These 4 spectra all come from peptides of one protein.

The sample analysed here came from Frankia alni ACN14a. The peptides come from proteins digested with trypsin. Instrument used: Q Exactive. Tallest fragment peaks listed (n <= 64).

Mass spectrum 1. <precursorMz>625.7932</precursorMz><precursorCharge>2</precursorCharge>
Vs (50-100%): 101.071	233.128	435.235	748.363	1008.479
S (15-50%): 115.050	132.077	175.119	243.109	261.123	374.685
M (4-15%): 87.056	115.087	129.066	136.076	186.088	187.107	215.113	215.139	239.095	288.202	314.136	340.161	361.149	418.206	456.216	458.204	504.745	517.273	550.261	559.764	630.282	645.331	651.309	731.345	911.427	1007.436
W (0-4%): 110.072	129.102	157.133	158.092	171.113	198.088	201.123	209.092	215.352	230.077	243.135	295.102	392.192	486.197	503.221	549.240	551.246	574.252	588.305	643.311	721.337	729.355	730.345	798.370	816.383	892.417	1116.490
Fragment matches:
175.12 → y1
435.24 → y3
550.26 → y4
651.31 → y5
748.36 → y6
374.69 → y6^2
911.43 → y7
456.22 → y7^2
1008.48 → y8
504.75 → y8^2
115.05 → b2
243.11 → b3
340.16 → b4
503.22 → b5
158.09 → y1-NH3
418.21 → y3-NH3
730.35 → y6-H2O
559.76 → y9-H2O^2
486.20 → b5-NH3
87.06 → a2
215.11 → a3
186.09 → GQ internal
233.13 → PY-CO internal
261.12 → PY internal
314.14 → PTD internal
574.25 → PYPTD internal
101.07 → imm(Q)
136.08 → imm(Y)
Peptide: GGQPYPTDPYR (confident, 99%)

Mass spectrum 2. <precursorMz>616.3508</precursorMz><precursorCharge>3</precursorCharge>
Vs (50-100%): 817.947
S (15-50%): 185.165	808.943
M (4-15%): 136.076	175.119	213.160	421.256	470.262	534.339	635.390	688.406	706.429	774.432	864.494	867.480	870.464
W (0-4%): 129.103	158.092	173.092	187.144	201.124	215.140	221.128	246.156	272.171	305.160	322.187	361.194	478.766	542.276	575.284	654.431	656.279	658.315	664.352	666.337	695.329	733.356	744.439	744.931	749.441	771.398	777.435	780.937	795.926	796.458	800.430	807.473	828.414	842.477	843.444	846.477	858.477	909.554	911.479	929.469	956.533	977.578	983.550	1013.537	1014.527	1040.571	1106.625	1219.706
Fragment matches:
175.12 → y1
322.19 → y2
421.26 → y3
534.34 → y4
635.39 → y5
706.43 → y6
807.47 → y7
864.49 → y8
977.58 → y9
1106.63 → y10
1219.71 → y11
688.41 → y12^2
774.43 → y14^2
817.95 → y15^2
867.48 → y16^2
213.16 → b2
870.46 → b8
983.55 → b9
1040.57 → b10
158.09 → y1-NH3
305.16 → y2-NH3
846.48 → y8-H2O
808.94 → y15-H2O^2
858.48 → y16-H2O^2
185.17 → a2
842.48 → a8
173.09 → TA internal
187.14 → TI-CO internal
215.14 → TI internal
Peptide: LVSGDRIELGTATIVFR (confident, 99%)

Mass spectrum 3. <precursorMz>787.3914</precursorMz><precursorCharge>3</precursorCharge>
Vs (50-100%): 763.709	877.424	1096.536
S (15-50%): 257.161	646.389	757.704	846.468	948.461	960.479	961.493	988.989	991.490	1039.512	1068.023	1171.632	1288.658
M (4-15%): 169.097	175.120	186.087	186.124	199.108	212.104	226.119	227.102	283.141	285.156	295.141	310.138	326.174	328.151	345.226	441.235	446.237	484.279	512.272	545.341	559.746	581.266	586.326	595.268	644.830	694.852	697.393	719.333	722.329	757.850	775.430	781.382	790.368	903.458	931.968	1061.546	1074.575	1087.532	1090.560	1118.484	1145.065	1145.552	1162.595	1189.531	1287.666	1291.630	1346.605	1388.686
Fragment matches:
175.12 → y1
345.23 → y3
545.34 → y5
646.39 → y6
775.43 → y7
846.47 → y8
961.49 → y9
1074.58 → y10
1171.63 → y11
586.33 → y11^2
903.46 → y16^2
931.97 → y17^2
960.48 → y18^2
988.99 → y19^2
1039.51 → y20^2
1068.02 → y21^2
1096.54 → y22^2
1145.07 → y23^2
763.71 → y23^3
169.10 → b2
226.12 → b3
283.14 → b4
1189.53 → b13
595.27 → b13^2
757.85 → b16^2
1087.53 → y22-H2O^2
781.38 → prec-H2O^3
212.10 → PGG internal
326.17 → PLD internal
Peptide: APGGTGGGGEREYPLDAETTVIGR (confident, 99%)
Apparently also in the isolation window: GKPETLAPMTPFER/2 at m/z 787.41, with b2 186.12, b7 697.39, y7 877.42, y8 948.46, y9 1061.55, y10 1162.60, y11 1291.63, y12 1388.69

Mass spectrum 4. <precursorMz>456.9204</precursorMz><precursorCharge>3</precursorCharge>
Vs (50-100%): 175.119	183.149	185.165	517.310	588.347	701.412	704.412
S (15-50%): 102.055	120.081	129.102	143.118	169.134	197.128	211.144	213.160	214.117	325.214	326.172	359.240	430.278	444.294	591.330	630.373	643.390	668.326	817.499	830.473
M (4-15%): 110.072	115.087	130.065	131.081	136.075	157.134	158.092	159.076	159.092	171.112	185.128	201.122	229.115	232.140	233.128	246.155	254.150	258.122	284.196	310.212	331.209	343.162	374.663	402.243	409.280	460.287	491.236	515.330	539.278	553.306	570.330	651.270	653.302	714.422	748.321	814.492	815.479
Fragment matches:
175.12 → y1
246.16 → y2
359.24 → y3
430.28 → y4
517.31 → y5
588.35 → y6
830.47 → y8
214.12 → b3
343.16 → b4
539.28 → b6
668.33 → b7
158.09 → y1-NH3
326.17 → VEP internal
102.06 → imm(E)
Peptide: GGVEPVEIASALAR (confident, 99%)
Apparently also in the isolation window: VLAWIVGR/2 at m/z 457.28, with b2 213.16, y2 232.14, b3 284.20, y3 331.21, y4 444.29, y5 630.37, y6 701.41, y7 814.49

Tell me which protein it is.
FHA domain-containing protein (FRAAL6749, Q0RB16).

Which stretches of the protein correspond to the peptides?
GGVEPVEIASALAR (25-38), APGGTGGGGEREYPLDAETTVIGR (151-174), LVSGDRIELGTATIVFR (225-241), GGQPYPTDPYR (305-315).

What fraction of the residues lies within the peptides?
A total of 66 of 465 residues (14%).